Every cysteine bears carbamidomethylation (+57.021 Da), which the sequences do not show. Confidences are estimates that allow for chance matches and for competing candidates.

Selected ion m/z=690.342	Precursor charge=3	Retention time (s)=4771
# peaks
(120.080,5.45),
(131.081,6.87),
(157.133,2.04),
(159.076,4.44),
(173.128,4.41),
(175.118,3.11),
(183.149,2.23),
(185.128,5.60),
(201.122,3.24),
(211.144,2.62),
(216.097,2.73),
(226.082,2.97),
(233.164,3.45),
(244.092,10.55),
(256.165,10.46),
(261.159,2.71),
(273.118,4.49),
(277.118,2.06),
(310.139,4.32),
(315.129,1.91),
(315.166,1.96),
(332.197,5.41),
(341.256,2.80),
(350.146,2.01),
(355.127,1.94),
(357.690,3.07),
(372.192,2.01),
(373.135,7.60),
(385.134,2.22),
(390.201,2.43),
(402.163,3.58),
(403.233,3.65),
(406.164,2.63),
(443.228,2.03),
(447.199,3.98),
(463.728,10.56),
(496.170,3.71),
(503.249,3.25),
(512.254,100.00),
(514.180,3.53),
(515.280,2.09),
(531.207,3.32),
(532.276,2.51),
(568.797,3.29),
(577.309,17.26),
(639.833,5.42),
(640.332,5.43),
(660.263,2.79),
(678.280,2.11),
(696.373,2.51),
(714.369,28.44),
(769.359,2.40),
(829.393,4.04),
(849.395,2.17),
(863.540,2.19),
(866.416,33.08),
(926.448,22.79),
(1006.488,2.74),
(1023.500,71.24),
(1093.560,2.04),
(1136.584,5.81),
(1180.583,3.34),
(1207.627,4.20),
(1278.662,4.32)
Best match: SANEEFLAALPPDHPFASR, near certain
Formula: C93H137N25O29 | Monoisotopic mass: 2068.0014 Da | Species: Toxoplasma gondii | Measured neutral mass: 2068.004 Da
Annotation:
| m/z | ion |
|---|---|
| 512.254 | y9(2+) |
| 1023.500 | y9 |
| 714.369 | y6 |
| 926.448 | y8 |
| 577.309 | y5 |
| 463.728 | y8(2+) |
| 244.092 | int. NE |
| 256.165 | int. LAA |
| 373.135 | int. NEE |
| 131.081 | a2 |
| 1136.584 | y10 |
| 185.128 | int. LA |
| 120.080 | Imm-F |
| 640.332 | y12(2+)+i |
| 639.833 | y12(2+) |
| 332.197 | int. FLA |
| 273.118 | b3 |
| 159.076 | b2 |
| 1278.662 | y12 |
| 310.139 | int. PPD |
| 1207.627 | y11 |
| 829.393 | y7 |
| 447.199 | int. PPDH |
| 403.233 | int. FLAA |
| 402.163 | b4 |
| 514.180 | b5-NH3 |
| 233.164 | int. FL-CO |
| 531.207 | b5 |
| 568.797 | y10(2+) |
| 503.249 | y9-H2O(2+) |
| 175.118 | y1 |
| 357.690 | y6(2+) |
| 226.082 | int. NE-H2O |
| 660.263 | b6-H2O |
| 216.097 | int. NE-CO |
| 261.159 | int. FL |
| 406.164 | int. EEF |
| 211.144 | int. LP |
| 696.373 | y13(2+) |
| 390.201 | int. EFL |
| 183.149 | int. LP-CO |
| 385.134 | b4-NH3 |
| 678.280 | b6 |
| 277.118 | int. EF |
| 157.133 | int. LA-CO |
| 350.146 | int. PDH |
| 372.192 | int. EFL-H2O |
| 355.127 | int. NEE-H2O |
| 315.129 | int. ANE |

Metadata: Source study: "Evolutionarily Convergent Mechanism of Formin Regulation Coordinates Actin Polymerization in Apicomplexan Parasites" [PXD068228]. Source organism: Toxoplasma gondii ME49. Sample conditions: strain: ME49; extract: in-gel tryptic digest. The peptides come from proteins digested with trypsin. Instrument used: Orbitrap Eclipse.